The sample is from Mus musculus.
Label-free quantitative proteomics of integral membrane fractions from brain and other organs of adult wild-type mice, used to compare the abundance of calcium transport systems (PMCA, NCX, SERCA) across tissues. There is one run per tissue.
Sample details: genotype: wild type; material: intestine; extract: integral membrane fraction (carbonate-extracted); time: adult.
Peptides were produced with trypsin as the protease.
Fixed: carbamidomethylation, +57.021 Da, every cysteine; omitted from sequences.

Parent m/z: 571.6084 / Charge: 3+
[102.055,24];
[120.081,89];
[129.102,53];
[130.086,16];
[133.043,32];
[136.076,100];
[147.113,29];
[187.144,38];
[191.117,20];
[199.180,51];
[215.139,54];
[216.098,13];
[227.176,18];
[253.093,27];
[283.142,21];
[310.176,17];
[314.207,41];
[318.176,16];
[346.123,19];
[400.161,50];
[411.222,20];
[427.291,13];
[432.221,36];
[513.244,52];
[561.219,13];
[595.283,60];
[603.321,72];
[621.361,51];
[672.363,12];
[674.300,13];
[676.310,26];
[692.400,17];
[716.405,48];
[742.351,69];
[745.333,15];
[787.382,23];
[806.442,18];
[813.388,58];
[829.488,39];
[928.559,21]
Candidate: DHFLYCANAPLTYK, very high, 99%
PTMs: only the fixed ones | Formula: C79H113N19O22S | Calculated mass: 1711.8028 Da | Error: +0.3 ppm | Intensity explained: 44% | Bonds covered: 10 of 13 | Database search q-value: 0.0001 | From protein: NPC1-like intracellular cholesterol transporter 1 (Npc1l1, Q6T3U4) | Observed mass: 1711.803 Da | Order not fixed by the main ion series: D1-H2, C6-A7, P10-L11
Assigned peaks:
[102.055,24] "?";
[120.081,89] "imm F";
[129.102,53] "y1-H2O";
[130.086,16] "y1-NH3";
[133.043,32] "imm C(cam)";
[136.076,100] "imm Y";
[147.113,29] "y1";
[187.144,38] "?";
[191.117,20] "?";
[199.180,51] "?";
[215.139,54] "?";
[216.098,13] "?";
[227.176,18] "?";
[253.093,27] "b2";
[283.142,21] "internal NAP";
[310.176,17] "y2";
[314.207,41] "?";
[318.176,16] "?";
[346.123,19] "?";
[400.161,50] "b3";
[411.222,20] "y3";
[427.291,13] "?";
[432.221,36] "?";
[513.244,52] "b4";
[561.219,13] "?";
[595.283,60] "?";
[603.321,72] "?";
[621.361,51] "y5";
[672.363,12] "?";
[674.300,13] "?";
[676.310,26] "b5";
[692.400,17] "y6";
[716.405,48] "?";
[742.351,69] "?";
[745.333,15] "?";
[787.382,23] "?";
[806.442,18] "y7";
[813.388,58] "?";
[829.488,39] "?";
[928.559,21] "?"
Probably mixed in: TLVLIGASGVGR [z=2] - b2 215.139, b3 314.207, b4 427.291, y7 603.321, y8 716.405, y9 829.488, y10 928.559